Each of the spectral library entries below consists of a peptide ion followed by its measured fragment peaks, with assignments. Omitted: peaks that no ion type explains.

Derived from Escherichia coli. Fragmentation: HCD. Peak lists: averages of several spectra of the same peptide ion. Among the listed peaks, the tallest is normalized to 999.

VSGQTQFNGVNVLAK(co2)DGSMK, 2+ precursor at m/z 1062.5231
129.103 200 y1-H2O
147.113 254 y1
159.113 194 a2
186.088 405 internal GQ
187.108 629 b2
226.118 184 b3-H2O
269.124 193 internal GQT-H2O
273.120 588 internal SGQ
278.153 174 y2
287.135 184 internal GQT
344.193 152 a4
365.186 138 y3
372.188 482 b4
373.187 166 b4 iso1
374.168 321 internal SGQT
377.182 147 internal TQF
422.207 900 y4
455.225 367 b5-H2O
473.237 301 b5
537.233 999 y5
538.244 227 y5 iso1
583.285 254 b6-H2O
584.274 220 b6-NH3
601.294 226 b6
602.289 123 b6 iso1
691.312 208 y6-H2O
730.352 157 b7-H2O
748.366 190 b7
762.348 268 y7-H2O
875.430 259 y8-H2O
1088.540 203 y10-H2O
1244.631 147 y12-H2O
1359.660 368 y13-NH3
1376.686 459 y13
1506.734 263 y14-NH3
1523.753 272 y14
Reliability: 99%

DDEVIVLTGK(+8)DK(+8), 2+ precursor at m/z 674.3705
102.055 207 immonium E
137.116 999 y1-H2O
155.127 119 y1
203.066 107 a2
231.061 308 b2
270.153 51 y2
360.103 323 b3
459.171 50 b4
463.284 83 y4
564.330 108 y5
677.414 88 y6
776.482 105 y7
889.564 95 y8
Reliability: 99%